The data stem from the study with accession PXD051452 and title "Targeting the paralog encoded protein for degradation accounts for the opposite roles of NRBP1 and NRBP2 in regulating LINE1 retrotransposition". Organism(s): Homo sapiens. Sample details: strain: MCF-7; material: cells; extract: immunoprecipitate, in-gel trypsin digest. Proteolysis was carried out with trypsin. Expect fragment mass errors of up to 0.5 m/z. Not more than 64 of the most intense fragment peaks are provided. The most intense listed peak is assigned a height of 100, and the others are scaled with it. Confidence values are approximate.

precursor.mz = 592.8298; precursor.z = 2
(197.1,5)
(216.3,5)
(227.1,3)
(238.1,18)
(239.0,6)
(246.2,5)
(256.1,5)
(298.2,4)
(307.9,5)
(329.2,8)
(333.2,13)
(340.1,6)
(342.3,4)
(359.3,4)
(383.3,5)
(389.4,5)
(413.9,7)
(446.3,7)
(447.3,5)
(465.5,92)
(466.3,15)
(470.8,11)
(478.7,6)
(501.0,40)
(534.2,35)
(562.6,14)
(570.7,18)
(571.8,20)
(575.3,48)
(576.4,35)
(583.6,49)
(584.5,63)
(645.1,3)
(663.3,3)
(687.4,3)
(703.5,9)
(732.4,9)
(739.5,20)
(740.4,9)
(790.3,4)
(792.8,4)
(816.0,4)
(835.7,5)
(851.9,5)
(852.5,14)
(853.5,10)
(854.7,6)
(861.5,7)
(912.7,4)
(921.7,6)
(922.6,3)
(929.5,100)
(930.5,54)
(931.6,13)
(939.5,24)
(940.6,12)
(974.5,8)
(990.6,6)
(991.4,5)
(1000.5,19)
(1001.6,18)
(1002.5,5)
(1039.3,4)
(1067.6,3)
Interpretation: [Delta:H(2)C(2)]-ASAPESGLLSKV
How sure: 0.65
Other contenders: something unlisted [0.35]
Observed mass: 1183.645 Da
Fragment ions:
mz,ion
238.1,b3-H2O
246.2,y2
256.1,b3
333.2,y3
446.3,y4
465.5,y9++
501.0,y10++
534.2,b11++
583.6,precursor-H2O++
703.5,y7
852.5,b9
853.5,b9 M+1
929.5,y9
930.5,y9 M+1
939.5,b10
940.6,b10 M+1
1000.5,y10
1067.6,b11